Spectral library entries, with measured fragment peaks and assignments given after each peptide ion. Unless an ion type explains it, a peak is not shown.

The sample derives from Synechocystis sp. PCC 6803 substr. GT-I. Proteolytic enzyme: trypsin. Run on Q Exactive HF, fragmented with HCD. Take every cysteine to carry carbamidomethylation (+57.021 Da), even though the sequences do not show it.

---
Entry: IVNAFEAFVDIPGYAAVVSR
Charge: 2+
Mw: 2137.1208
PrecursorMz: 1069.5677
masses: [919.500, 1147.611, 1246.680, 1393.749, 1032.584, 1464.785, 1593.830, 327.202, 398.240, 1740.896, 175.119, 745.387, 333.156, 892.457, 462.198, 657.324, 213.160, 361.219, 185.165, 348.156, 545.308, 262.152, 674.351, 602.361]
heights: [1000, 564, 419, 390, 384, 287, 219, 159, 143, 125, 101, 97, 86, 86, 74, 67, 66, 65, 62, 60, 58, 57, 54, 51]
ann: ["y9", "y11", "y12", "y13", "y10", "y14", "y15", "b3", "b4", "y16", "y1", "b7", "int(NAF)", "b8", "int(NAFE)", "b6-NH3", "b2", "y3", "a2", "int(AFE)", "b5", "y2", "b6", "y6"]
Est. probability: 0.99